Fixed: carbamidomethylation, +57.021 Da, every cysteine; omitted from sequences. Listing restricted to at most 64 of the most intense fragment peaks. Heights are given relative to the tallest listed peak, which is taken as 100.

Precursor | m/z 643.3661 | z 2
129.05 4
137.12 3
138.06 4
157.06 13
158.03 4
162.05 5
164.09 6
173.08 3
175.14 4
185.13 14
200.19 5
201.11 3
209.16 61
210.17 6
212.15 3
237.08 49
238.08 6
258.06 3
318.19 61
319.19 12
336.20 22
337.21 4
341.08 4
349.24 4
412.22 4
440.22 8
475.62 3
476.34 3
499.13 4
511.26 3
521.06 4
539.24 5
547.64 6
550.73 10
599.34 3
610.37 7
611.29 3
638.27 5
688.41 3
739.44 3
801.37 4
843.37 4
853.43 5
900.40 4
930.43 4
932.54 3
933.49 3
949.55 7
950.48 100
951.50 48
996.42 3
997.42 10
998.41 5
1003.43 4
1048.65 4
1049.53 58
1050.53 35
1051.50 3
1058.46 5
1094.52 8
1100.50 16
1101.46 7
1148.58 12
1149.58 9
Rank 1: HVVPNEVVVQR[+10.0083]
Estimated probability: 99%
Mods: a heavy SILAC label on R11 | Elemental formula: C50[13C]6H94N14[15N]4O16 | Monoisotopic mass: 1284.7178 Da | Mass error: -0.1 ppm | Source protein: Gelsolin (GSN, P06396) | Residues: 178-188 | Organism: Homo sapiens | Precursor neutral mass: 1284.718 Da
Interpreted peaks: {"y1+": 185.13, "a2+": 209.16, "b2+": 237.08, "b3-H2O+": 318.19, "b3+": 336.20, "y3+": 412.22, "y4+": 511.26, "y5+": 610.37, "y5+ iso1": 611.29, "y6+": 739.44, "y7+": 853.43, "y8-H2O+": 932.54, "y8-NH3+": 933.49, "y8+": 950.48, "y8+ iso1": 951.50, "y9+": 1049.53, "y9+ iso1": 1050.53, "y10+": 1148.58, "y10+ iso1": 1149.58}

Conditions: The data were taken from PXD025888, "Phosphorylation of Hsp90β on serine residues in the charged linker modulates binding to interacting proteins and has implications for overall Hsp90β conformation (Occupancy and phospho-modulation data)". The biological source of the sample is Homo sapiens. Data acquired on Orbitrap Fusion. Fragment m/z values are accurate only to about 0.5.